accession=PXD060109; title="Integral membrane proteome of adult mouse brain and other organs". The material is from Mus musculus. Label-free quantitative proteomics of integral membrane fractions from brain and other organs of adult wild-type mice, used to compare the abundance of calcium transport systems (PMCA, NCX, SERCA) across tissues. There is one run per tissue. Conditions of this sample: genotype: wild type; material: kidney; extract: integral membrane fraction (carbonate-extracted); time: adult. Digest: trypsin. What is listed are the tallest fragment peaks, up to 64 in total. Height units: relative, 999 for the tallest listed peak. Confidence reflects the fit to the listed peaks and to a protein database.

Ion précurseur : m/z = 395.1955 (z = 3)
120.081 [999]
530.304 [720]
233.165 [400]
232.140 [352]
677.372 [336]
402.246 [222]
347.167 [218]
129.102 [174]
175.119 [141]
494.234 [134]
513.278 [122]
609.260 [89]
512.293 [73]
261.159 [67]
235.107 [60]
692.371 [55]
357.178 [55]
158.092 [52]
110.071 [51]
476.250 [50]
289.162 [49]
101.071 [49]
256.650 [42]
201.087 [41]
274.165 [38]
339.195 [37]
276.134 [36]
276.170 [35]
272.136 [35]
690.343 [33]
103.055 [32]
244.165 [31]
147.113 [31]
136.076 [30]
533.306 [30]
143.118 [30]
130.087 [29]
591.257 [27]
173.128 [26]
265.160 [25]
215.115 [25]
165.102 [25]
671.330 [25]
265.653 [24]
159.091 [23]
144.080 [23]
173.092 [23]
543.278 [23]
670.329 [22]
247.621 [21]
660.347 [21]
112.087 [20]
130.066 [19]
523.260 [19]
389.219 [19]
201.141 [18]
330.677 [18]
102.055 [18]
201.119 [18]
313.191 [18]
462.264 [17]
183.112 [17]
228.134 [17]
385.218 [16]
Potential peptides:
* FKAEVDFDGR | 0.99
Calculated mass: 1182.5669 Da
Explained intensity: 40%
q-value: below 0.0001
Protein: Proton-coupled zinc antiporter SLC30A9, mitochondrial (Slc30a9, Q5IRJ6)
Residues the ladder does not order: F1-K2, A3-E4
Peak assignments: 102.055 imm(E); 112.087 imm(R-NH3); 120.081 imm(F); 158.092 y1-NH3; 165.102 b3-H2O 2+; 175.119 y1; 215.115 y2-NH3; 232.140 y2; 247.621 y4 2+; 276.170 b2; 347.167 y3; 476.250 b4; 494.234 y4; 609.260 y5; 690.343 b6